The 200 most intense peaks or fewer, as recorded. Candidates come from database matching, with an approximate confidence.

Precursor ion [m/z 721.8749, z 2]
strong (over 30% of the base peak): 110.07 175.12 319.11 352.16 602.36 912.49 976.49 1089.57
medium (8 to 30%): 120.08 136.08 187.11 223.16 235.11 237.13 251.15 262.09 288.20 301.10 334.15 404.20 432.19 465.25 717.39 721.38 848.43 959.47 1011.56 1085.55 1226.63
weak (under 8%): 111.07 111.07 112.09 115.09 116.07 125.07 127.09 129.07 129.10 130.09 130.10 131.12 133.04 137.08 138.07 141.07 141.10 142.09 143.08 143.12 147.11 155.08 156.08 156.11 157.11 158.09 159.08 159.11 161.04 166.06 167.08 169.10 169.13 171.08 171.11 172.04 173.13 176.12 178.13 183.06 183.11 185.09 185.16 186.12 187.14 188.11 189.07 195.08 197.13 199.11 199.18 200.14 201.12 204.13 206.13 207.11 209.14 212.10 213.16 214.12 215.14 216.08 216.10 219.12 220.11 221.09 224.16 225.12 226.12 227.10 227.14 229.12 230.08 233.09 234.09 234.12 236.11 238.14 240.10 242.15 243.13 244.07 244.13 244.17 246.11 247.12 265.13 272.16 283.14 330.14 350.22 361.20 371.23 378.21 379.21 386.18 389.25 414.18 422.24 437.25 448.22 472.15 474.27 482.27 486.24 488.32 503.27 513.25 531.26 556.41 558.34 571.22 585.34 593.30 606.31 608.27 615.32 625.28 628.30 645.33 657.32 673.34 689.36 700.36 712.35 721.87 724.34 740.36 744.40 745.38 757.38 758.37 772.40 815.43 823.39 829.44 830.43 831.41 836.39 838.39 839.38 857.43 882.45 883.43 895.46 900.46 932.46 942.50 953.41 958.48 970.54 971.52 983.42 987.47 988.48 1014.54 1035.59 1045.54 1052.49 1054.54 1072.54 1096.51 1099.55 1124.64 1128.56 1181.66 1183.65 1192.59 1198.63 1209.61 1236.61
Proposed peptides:
1) C(+57.02)TGLVPAVNNELR (0.99)
Chemical formula: C60H103N19O20S | Precursor mass error: +0.3 ppm | Intensity explained: 26% | Bond coverage: 9 of 12 | From protein: Telomerase reverse transcriptase (LOC118270793, A0A9R0D6U6)
Annotated peaks:
| m/z | ion |
|---|---|
| 112.09 | immonium R-NH3 |
| 133.04 | a1 |
| 157.11 | y1-H2O |
| 158.09 | y1-NH3 |
| 175.12 | y1 |
| 176.12 | y1 M+1 |
| 234.09 | a2 |
| 244.07 | b2-H2O |
| 262.09 | b2 |
| 272.16 | int(TGL) |
| 288.20 | y2 |
| 301.10 | b3-H2O |
| 319.11 | b3 |
| 371.23 | int(TGLV) |
| 404.20 | a4 |
| 414.18 | b4-H2O |
| 432.19 | b4 |
| 503.27 | a5 |
| 513.25 | b5-H2O |
| 531.26 | b5 |
| 628.30 | y5-NH3 |
| 645.33 | y5 |
| 721.87 | p^2+ |
| 744.40 | y6 |
| 815.43 | y7 |
| 895.46 | y8-NH3 |
| 912.49 | y8 |
| 1011.56 | y9 |
| 1124.64 | y10 |
| 1181.66 | y11 |

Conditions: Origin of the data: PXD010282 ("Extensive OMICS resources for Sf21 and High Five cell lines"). The study's record names Spodoptera frugiperda and Trichoplusia ni. Sample details: strain: Sf21; material: cells; extract: tryptic peptides, high pH reversed-phase prefractionated; method: MaxQuant Andromeda peak list, HCD FTMS. The proteins were cleaved with trypsin. These are deconvoluted peaks, so an ion of higher charge, the precursor included, can appear at its 1+ m/z.